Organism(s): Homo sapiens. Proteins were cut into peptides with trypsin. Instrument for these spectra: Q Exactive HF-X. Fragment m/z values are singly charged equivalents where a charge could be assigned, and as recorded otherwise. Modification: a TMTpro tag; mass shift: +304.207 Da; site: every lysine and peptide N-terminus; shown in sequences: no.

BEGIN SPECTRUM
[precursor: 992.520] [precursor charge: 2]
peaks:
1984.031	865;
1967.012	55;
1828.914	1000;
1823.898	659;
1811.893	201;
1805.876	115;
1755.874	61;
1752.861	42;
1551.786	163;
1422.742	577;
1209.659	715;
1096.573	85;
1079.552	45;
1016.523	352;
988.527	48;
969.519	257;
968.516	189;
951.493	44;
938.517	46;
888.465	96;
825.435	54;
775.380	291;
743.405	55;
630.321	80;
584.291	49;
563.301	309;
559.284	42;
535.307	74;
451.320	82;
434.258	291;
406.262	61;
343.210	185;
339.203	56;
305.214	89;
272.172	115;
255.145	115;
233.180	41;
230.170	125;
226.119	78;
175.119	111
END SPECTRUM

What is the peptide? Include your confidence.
{"EEPDLQPQLASEAPR": 0.99}

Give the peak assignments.
175.119 is y1+ | 226.119 is QP internal | 255.145 is y2-NH3+ | 272.172 is y2+ | 305.214 is tag ion | 339.203 is LQP internal | 343.210 is y3+ | 406.262 is a1+ | 434.258 is b1+ | 535.307 is a2+ | 559.284 is y5+ | 563.301 is b2+ | 630.321 is y6+ | 743.405 is y7+ | 775.380 is b4+ | 888.465 is b5+ | 951.493 is y9-NH3+ | 968.516 is y9+ | 988.527 is a6+ | 1016.523 is b6+ | 1079.552 is y10-NH3+ | 1096.573 is y10+ | 1209.659 is y11+ | 1984.031 is prec+